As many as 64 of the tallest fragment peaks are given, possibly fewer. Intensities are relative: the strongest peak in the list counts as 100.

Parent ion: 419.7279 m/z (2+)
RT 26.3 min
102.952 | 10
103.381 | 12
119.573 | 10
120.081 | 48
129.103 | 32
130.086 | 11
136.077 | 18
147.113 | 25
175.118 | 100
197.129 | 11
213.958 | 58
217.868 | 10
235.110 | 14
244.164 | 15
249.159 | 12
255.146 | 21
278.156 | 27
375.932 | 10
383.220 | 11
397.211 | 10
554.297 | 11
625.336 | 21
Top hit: GGVAYIMK
Confidence: 0.99
Alternatives: nothing close
Modified residues: none | Monoisotopic mass: 837.4419 Da | Cleavages seen: 4 of 7 | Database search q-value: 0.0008 | Protein's organism: Mycobacterium tuberculosis | Neutral mass: 837.441 Da | Residues whose order the peaks leave open: G1-V3, Y5-I6
Fragment ions: 129.103: y1-H2O, 130.086: y1-NH3, 136.077: imm(Y), 147.113: y1, 278.156: y2, 554.297: y4, 625.336: y5

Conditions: Sample from Mycobacterium tuberculosis. Sample details: material: cells; medium: Middlebrook 7H9 with OADC; extract: whole-cell lysate, in-gel trypsin digest. Cleaved with trypsin. Acquisition instrument: Q Exactive.